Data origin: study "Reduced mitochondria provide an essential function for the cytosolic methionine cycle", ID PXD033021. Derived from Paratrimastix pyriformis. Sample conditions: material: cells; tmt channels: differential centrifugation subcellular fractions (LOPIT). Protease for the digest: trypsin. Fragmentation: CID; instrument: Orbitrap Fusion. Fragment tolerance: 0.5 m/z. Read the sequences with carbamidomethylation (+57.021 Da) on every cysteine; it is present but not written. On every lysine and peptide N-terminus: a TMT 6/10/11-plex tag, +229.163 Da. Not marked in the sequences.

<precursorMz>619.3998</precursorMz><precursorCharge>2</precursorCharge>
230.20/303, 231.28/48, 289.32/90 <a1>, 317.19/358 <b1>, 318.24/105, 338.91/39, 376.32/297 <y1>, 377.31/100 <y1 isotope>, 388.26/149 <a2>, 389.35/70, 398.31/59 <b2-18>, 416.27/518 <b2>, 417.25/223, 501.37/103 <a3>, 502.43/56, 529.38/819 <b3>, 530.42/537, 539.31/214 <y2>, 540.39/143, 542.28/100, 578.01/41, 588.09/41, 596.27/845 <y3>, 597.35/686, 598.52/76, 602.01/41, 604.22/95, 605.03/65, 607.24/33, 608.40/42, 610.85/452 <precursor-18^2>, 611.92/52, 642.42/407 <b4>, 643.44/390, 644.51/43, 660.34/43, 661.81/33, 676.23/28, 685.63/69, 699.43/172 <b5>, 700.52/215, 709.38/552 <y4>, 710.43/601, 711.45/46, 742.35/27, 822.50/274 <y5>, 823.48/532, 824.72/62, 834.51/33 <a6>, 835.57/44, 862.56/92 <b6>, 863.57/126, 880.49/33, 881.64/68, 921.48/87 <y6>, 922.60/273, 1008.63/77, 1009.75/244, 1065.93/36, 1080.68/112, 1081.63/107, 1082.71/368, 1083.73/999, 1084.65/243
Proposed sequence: SVILGYK [0.99]
Modified residues: only the fixed ones | Calculated monoisotopic mass: 1236.7848 Da | Protein: T-complex protein 1 subunit alpha (PAPYR_5916, A0ABQ8UGI0) | Residues: 501-507 | Peptide ends: one end was not made by the enzyme | Order not shown by the fragments: none